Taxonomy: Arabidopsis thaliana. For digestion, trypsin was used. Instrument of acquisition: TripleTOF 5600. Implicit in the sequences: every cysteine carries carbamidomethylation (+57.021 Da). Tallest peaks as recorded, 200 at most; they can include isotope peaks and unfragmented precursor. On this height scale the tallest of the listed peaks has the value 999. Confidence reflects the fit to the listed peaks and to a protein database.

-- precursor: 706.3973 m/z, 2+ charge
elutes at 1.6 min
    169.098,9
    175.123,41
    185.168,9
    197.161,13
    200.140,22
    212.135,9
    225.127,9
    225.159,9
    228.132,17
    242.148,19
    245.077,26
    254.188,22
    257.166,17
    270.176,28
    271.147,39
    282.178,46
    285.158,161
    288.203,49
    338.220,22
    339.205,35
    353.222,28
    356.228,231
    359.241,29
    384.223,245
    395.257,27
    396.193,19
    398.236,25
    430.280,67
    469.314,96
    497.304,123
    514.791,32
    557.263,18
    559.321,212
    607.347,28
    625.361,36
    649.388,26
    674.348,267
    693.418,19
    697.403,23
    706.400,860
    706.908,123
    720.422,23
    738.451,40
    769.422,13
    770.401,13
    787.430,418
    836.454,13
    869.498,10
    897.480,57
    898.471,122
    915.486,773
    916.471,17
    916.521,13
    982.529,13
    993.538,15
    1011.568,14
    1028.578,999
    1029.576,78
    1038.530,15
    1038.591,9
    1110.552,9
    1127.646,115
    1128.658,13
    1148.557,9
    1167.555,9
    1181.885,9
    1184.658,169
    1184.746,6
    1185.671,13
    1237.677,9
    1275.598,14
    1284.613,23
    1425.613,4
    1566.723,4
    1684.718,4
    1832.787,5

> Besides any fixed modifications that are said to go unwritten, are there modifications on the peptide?
None to report.

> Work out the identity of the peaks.
200.140 a3; 228.132 b3; 242.148 internal-IQ; 245.077 internal-DE; 285.158 b4; 288.203 y2; 356.228 a5; 359.241 y3; 384.223 b5; 430.280 y4; 469.314 a6; 497.304 b6; 514.791 y9(2+); 559.321 y5; 607.347 b7-H2O; 625.361 b7; 649.388 y12(2+); 674.348 y6; 697.403 precursor-H2O(2+); 706.400 precursor(2+); 706.908 precursor(2+) isotope; 738.451 b8; 769.422 y7-H2O; 770.401 y7-NH3; 787.430 y7; 836.454 b9-NH3; 897.480 y8-H2O; 898.471 y8-NH3; 915.486 y8; 982.529 b10; 1028.578 y9; 1029.576 y9 isotope; 1127.646 y10; 1128.658 y10 isotope; 1184.658 y11; 1185.671 y11 isotope; 1237.677 b13

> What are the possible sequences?
* GGIGVIQIDEAALR: 99%

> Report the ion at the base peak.
The m/z 1028.578 peak is y9, meaning the last 9 residues (IQIDEAALR), charge 1+.

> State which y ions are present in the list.
y2, y3, y4, y5, y6, y7, y8, y9, y10, y11 and y12.

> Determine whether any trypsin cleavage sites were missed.
No site was missed.